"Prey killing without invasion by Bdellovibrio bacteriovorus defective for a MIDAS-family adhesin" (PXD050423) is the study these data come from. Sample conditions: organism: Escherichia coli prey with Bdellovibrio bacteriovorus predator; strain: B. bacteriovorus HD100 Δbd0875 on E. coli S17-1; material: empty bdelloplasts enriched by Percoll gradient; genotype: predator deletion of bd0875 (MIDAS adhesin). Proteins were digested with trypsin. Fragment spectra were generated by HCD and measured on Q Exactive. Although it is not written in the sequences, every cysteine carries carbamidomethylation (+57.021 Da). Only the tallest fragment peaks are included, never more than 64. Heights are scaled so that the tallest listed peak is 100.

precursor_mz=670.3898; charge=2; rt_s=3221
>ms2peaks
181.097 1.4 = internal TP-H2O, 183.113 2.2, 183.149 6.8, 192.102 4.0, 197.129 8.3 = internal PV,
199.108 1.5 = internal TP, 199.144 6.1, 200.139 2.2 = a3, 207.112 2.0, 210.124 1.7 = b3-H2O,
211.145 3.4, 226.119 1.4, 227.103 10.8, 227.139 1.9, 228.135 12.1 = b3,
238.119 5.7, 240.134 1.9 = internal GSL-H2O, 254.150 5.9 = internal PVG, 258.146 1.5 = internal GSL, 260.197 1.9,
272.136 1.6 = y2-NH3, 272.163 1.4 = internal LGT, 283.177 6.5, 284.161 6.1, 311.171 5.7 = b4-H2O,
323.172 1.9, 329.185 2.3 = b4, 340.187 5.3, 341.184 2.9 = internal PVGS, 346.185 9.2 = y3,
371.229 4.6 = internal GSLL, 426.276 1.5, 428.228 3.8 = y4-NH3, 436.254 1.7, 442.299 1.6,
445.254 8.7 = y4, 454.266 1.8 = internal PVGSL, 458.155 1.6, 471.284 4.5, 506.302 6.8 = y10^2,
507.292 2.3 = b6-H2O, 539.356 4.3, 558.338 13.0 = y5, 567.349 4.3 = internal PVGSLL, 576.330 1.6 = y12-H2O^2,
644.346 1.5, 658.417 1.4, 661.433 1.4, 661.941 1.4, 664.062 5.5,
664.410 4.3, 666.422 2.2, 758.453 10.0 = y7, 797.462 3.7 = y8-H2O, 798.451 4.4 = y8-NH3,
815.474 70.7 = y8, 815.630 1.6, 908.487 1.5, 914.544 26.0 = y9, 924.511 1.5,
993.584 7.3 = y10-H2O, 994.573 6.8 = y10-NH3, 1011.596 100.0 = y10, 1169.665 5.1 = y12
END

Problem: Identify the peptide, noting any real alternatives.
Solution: GLGTPVGSLLVGNR
Conf.: 0.99